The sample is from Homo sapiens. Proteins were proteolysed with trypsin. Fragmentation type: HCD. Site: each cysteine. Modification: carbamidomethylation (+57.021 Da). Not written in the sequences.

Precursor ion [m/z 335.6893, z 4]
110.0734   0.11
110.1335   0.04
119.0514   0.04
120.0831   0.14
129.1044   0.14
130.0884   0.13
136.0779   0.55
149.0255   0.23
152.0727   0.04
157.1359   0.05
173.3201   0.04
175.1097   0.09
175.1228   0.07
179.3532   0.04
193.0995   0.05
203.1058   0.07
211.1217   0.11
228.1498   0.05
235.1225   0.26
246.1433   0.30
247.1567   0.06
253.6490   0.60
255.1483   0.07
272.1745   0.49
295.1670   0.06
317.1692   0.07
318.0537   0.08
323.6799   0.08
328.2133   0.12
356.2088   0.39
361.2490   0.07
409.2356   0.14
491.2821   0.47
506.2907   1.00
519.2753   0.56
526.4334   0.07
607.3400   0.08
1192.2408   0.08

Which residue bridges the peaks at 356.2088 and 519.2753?
Subtraction gives 163.0665, which matches the residue mass of tyrosine (Y) (163.0633).

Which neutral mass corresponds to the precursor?
Evaluating 4 × (m/z − 1.00728) gives 1338.728 Da.

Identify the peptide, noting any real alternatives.
ARAGYLTTPHPR [high, 99%]

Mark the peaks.
y_4 506.2907
y_4++ 253.6490
b_5 519.2753
immonium Y 136.0779
y_2 272.1745
a_5 491.2821
b_4 356.2088
internal PH 235.1225
y_3 409.2356
a_4 328.2133
b_2-NH3 211.1217
immonium H 110.0734
internal TT-CO 175.1097
y_5 607.3400
y_2-NH3 255.1483
internal TT 203.1058
y_1 175.1228
y_5-H2O++ 295.1670
b_2 228.1498

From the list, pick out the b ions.
b2, b4 and b5.

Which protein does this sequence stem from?
Kin of IRRE-like protein 2 (KIRREL2, Q6UWL6), residues 657 to 668.